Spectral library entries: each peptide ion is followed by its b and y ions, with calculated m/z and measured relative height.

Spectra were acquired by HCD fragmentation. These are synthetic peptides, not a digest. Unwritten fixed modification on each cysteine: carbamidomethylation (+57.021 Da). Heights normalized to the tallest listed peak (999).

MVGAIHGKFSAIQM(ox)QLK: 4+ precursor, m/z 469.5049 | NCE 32
{147.113, 484} y(1)
{231.116, 410} b(2)
{260.197, 225} y(2)
{288.138, 103} b(3)
{332.178, 102} y(5)++
{359.175, 63} b(4)
{388.255, 144} y(3)
{388.720, 141} y(6)++
{397.721, 21} b(8)++
{468.587, 263} y(12)+++
{506.282, 116} y(13)+++
{529.961, 53} y(14)+++
{535.291, 629} y(4)
{548.968, 539} y(15)+++
{550.289, 61} b(11)++
{581.991, 311} y(16)+++
{605.337, 88} y(10)++
{606.832, 29} b(12)++
{609.318, 45} b(6)
{633.847, 263} y(11)++
{663.349, 999} y(5)
{666.339, 44} b(7)
{702.377, 462} y(12)++
{758.919, 88} y(13)++
{776.433, 318} y(6)
{794.434, 62} b(8)
{794.437, 62} y(14)++
{822.948, 141} y(15)++
{847.471, 101} y(7)
{934.503, 110} y(8)
{1028.535, 30} b(10)
{1081.571, 92} y(9)
{1266.688, 26} y(11)

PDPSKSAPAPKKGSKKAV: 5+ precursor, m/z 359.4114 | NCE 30
{118.086, 102} y(1)
{189.123, 104} y(2)
{197.127, 2} y(6)+++
{213.087, 999} b(2)
{223.160, 4} y(4)++
{263.137, 19} b(5)++
{266.676, 9} y(5)++
{306.653, 21} b(6)++
{310.140, 31} b(3)
{314.875, 116} y(9)+++
{317.218, 92} y(3)
{338.554, 13} y(10)+++
{342.172, 332} b(7)++
{359.235, 60} y(7)++
{370.905, 271} y(11)+++
{390.698, 37} b(8)++
{394.584, 14} y(12)+++
{397.172, 38} b(4)
{423.282, 100} y(8)++
{423.594, 3} y(13)+++
{426.217, 9} b(9)++
{445.313, 15} y(4)
{466.293, 8} y(14)+++
{471.808, 379} y(9)++
{495.303, 29} y(15)+++
{507.327, 102} y(10)++
{525.267, 16} b(5)
{527.654, 7} y(16)+++
{532.345, 10} y(5)
{555.853, 128} y(11)++
{589.367, 63} y(6)
{591.372, 14} y(12)++
{612.299, 4} b(6)
{634.888, 31} y(13)++
{683.336, 10} b(7)
{717.462, 107} y(7)
{742.451, 2} y(15)++
{845.557, 30} y(8)
{942.609, 37} y(9)
{1013.647, 7} y(10)
{1110.699, 2} y(11)

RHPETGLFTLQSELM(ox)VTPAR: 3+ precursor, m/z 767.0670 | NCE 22
{175.119, 115} y(1)
{294.167, 46} b(2)
{343.209, 847} y(3)
{396.212, 53} b(7)++
{402.226, 181} y(7)++
{444.257, 593} y(4)
{469.746, 145} b(8)++
{510.263, 128} y(9)++
{520.263, 454} b(4)
{520.270, 454} b(9)++
{543.325, 268} y(5)
{574.292, 72} y(10)++
{576.812, 234} b(10)++
{630.834, 120} y(11)++
{640.841, 776} b(11)++
{684.357, 346} b(12)++
{690.360, 463} y(6)
{748.878, 634} b(13)++
{791.416, 240} b(7)
{803.444, 380} y(7)
{805.420, 559} b(14)++
{878.938, 542} b(15)++
{928.472, 745} b(16)++
{932.487, 264} y(8)
{938.484, 170} b(8)
{978.996, 999} b(17)++
{1003.517, 53} y(18)++
{1019.519, 683} y(9)
{1039.532, 150} b(9)
{1147.578, 404} y(10)
{1152.616, 184} b(10)
{1280.675, 52} b(11)

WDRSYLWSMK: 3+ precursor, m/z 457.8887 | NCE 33
{147.113, 957} y(1)
{278.153, 503} y(2)
{354.659, 34} b(5)++
{365.185, 809} y(3)
{411.201, 36} b(6)++
{535.776, 239} y(8)++
{545.247, 100} b(4)
{551.265, 777} y(4)
{593.290, 999} y(9)++
{613.277, 27} b(9)++
{664.349, 300} y(5)
{708.310, 382} b(5)
{821.394, 338} b(6)
{827.412, 37} y(6)
{914.444, 31} y(7)

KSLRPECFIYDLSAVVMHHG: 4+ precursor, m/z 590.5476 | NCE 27
{213.098, 198} y(2)
{290.637, 139} y(5)++
{340.171, 205} y(6)++
{340.176, 205} b(8)+++
{350.157, 140} y(3)
{375.689, 164} y(7)++
{419.205, 143} y(8)++
{475.747, 67} y(9)++
{481.198, 294} y(4)
{509.761, 50} b(8)++
{537.273, 123} b(13)+++
{566.303, 360} b(9)++
{580.266, 627} y(5)
{647.834, 135} b(10)++
{679.334, 361} y(6)
{705.348, 999} b(11)++
{711.415, 64} b(6)
{744.363, 166} y(19)+++
{750.372, 199} y(7)
{761.890, 312} b(12)++
{805.406, 207} b(13)++
{837.404, 199} y(8)
{840.924, 246} b(14)++
{890.459, 105} b(15)++